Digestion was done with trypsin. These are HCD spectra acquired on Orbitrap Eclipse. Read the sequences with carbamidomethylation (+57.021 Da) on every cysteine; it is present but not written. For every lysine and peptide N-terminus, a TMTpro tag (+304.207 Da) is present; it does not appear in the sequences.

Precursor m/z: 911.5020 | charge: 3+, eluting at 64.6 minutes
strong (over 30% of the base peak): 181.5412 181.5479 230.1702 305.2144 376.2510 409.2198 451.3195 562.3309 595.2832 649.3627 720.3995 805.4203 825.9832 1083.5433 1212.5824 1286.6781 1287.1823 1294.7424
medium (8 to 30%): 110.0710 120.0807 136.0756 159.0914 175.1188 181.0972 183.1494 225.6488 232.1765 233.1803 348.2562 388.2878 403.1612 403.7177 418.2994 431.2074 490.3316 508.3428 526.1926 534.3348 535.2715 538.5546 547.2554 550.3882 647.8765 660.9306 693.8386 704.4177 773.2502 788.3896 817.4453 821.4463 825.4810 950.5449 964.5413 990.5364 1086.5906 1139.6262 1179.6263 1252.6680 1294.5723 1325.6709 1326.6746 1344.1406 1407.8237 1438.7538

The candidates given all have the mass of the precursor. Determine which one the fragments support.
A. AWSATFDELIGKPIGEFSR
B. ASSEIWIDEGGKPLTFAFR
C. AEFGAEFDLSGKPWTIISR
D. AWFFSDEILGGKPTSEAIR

Selected: A, AWSATFDELIGKPIGEFSR. Matches among the b and y ions: 19 for A, 3 for B, 3 for C and 3 for D.

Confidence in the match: 99%
Identified fragments: Imm-F 120.0807; Imm-W 159.0914; y1 175.1188; tag ion 305.2144; a1 348.2562; b1 376.2510; y3 409.2198; internal-GK 490.3316; a2 534.3348; b2 562.3309; y5 595.2832; y9++ 647.8765; b3 649.3627; y10++ 704.4177; b4 720.3995; y7-NH3 788.3896; y7 805.4203; b5 821.4463; y12++ 825.4810; y12++ isotope 825.9832; b12++ 964.5413; b7 1083.5433; b8 1212.5824; y9 1294.7424; b9 1325.6709; b9 isotope 1326.6746; y10 1407.8237; b10 1438.7538